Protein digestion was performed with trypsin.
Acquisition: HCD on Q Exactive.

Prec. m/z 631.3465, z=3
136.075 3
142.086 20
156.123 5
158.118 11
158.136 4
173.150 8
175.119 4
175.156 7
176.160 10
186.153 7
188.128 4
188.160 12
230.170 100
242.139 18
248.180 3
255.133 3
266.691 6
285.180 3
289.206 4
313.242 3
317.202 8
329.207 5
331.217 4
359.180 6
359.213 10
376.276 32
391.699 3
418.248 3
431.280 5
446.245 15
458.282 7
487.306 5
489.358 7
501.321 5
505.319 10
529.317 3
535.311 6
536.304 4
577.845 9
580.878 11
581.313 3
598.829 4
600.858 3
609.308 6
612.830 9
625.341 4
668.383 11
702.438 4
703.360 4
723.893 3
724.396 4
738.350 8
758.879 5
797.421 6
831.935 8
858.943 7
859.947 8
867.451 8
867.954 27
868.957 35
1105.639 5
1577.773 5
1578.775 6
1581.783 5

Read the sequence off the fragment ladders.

The precursor has m/z 631.3465 and charge 3+, which gives a neutral mass of 1891.018 Da.

The y series goes from the C-terminus, and its starting value is water plus a proton (19.018):
y1 376.276: +357.258 = K(+229.16)
y2 505.319: +129.043 = E
y3 668.383: +163.064 = Y
y4 797.421: +129.038 = E
Remainder from the last y ion to MH+: 1094.60 = an unread stretch

b ladder, starting at 1.007 for a proton, read from the N-terminus:
b1 317.202: +316.195 = S with the terminal +229.16
b2 446.245: +129.043 = E
b3 609.308: +163.063 = Y
b4 738.350: +129.042 = E

Joining the ladders at b 738.350 and y 797.421: 357.26 = K(+229.16)

Calculated mass 1891.018 Da; matched peptide [TMT6plex]-SEYEK[TMT6plex]EYEK[TMT6plex].

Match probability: 0.99
Fragment ions: 136.075 (immonium Y) | 230.170 (tag ion) | 289.206 (a1) | 317.202 (b1) | 376.276 (y1) | 418.248 (a2) | 446.245 (b2) | 487.306 (y2-H2O) | 505.319 (y2) | 577.845 (y5++) | 581.313 (a3) | 609.308 (b3) | 612.830 (b6++) | 625.341 (prec-H2O+++) | 668.383 (y3) | 723.893 (y7++) | 724.396 (y7++ isotope) | 738.350 (b4) | 758.879 (b8++) | 797.421 (y4)